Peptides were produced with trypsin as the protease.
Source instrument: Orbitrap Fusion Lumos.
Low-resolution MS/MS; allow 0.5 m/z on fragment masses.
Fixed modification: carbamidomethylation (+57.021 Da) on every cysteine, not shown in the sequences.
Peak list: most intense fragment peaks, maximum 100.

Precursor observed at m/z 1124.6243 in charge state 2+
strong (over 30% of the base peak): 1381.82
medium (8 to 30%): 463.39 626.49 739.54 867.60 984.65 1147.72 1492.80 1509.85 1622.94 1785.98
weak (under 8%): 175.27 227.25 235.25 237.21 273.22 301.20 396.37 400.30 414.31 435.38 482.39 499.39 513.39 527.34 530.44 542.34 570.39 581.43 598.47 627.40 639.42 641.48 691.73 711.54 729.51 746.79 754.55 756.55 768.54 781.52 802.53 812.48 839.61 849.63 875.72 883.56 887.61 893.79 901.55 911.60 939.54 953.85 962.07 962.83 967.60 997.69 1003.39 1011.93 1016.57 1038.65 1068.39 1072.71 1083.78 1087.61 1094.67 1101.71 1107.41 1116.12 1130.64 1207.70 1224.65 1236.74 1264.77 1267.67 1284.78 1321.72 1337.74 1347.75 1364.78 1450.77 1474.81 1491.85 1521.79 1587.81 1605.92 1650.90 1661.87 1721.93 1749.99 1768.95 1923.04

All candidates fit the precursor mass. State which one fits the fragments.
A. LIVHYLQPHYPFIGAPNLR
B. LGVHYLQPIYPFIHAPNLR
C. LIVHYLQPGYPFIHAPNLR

LIVHYLQPHYPFIGAPNLR, labeled A. Count of matched b and y ions: 28 for A, 9 for B and 24 for C.

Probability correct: 99%
Assigned peaks:
| m/z | ion |
|---|---|
| 435.38 | a(4) |
| 463.39 | b(4) |
| 482.39 | y(4)-NH3 |
| 499.39 | y(4) |
| 570.39 | y(5) |
| 598.47 | a(5) |
| 626.49 | b(5) |
| 627.40 | y(6) |
| 711.54 | a(6) |
| 739.54 | b(6) |
| 839.61 | a(7) |
| 867.60 | b(7) |
| 887.61 | y(8) |
| 893.79 | y(15)(2+) |
| 962.07 | y(16)(2+) |
| 967.60 | y(9)-NH3 |
| 984.65 | y(9) |
| 1101.71 | b(9) |
| 1147.72 | y(10) |
| 1236.74 | a(10) |
| 1264.77 | b(10) |
| 1284.78 | y(11) |
| 1364.78 | y(12)-NH3 |
| 1381.82 | y(12) |
| 1492.80 | y(13)-NH3 |
| 1509.85 | y(13) |
| 1605.92 | y(14)-NH3 |
| 1622.94 | y(14) |
| 1749.99 | b(15) |
| 1768.95 | y(15)-NH3 |
| 1785.98 | y(15) |
| 1923.04 | y(16) |